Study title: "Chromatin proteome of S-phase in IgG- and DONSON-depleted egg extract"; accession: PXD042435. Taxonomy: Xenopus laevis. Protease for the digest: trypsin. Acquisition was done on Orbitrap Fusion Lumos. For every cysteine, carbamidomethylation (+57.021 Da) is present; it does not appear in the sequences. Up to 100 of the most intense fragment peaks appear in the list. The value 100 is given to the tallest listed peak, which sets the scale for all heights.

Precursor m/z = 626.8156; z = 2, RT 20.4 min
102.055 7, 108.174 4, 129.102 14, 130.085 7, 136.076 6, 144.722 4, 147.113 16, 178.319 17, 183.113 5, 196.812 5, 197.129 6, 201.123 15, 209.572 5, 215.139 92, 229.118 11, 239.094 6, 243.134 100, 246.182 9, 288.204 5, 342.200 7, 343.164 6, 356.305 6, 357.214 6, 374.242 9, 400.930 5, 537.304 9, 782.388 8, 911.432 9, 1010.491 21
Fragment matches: 147.11: y1, 246.18: y2, 374.24: y3, 537.30: y4, 782.39: y6, 911.43: y7, 1010.49: y8, 243.13: b2, 342.20: b3, 129.10: y1-H2O, 130.09: y1-NH3, 357.21: y3-NH3, 215.14: a2, 201.12: int(EV-CO), 229.12: int(EV), 343.16: int(VEN), 102.06: immonium E, 136.08: immonium Y
Candidate sequences:
1. LEVENMYQVK (0.99)
Modified residues: none | Elemental formula: C55H89N13O18S | Calculated monoisotopic mass: 1251.6169 Da | Error: -0.2 ppm | Matched intensity: 84% | Cleavages seen: 7 of 9 | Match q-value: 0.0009 | Precursor neutral mass: 1251.617 Da | Order not shown by the fragments: L1-E2, N5-M6